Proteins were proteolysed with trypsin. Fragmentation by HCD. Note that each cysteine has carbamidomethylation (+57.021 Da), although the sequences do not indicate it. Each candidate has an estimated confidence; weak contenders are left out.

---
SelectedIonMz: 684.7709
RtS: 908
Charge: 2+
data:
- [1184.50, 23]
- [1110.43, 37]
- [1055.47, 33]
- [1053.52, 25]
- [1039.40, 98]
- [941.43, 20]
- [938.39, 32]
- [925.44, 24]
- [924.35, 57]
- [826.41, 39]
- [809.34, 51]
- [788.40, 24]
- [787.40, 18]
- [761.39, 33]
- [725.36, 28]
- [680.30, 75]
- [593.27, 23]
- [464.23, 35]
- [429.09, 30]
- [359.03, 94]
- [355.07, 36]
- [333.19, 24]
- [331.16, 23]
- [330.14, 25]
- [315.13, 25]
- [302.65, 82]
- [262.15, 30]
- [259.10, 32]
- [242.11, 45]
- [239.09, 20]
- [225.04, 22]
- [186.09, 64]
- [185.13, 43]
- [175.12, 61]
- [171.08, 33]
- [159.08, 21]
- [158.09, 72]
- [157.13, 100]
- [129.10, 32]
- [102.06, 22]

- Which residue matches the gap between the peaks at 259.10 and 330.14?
  Taking the difference yields 71.04, in agreement with alanine (A), residue mass 71.04.

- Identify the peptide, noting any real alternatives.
  GSNADDESEMASR
Assignment confidence: 99%
Not ruled out: n/a

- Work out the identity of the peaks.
  imm E = 102.06 | y1-NH3 = 158.09 | y1 = 175.12 | b3 = 259.10 | y2 = 262.15 | b4 = 330.14 | y3 = 333.19 | y4 = 464.23 | y5 = 593.27 | y6 = 680.30 | y7 = 809.34 | y9 = 1039.40 | y10 = 1110.43
Likely interfering peptide: AIENDTSGDYKR/2 at m/z 684.82, with b2 = 185.13 | y6 = 725.36 | y7 = 826.41 | y8 = 941.43 | y9 = 1055.47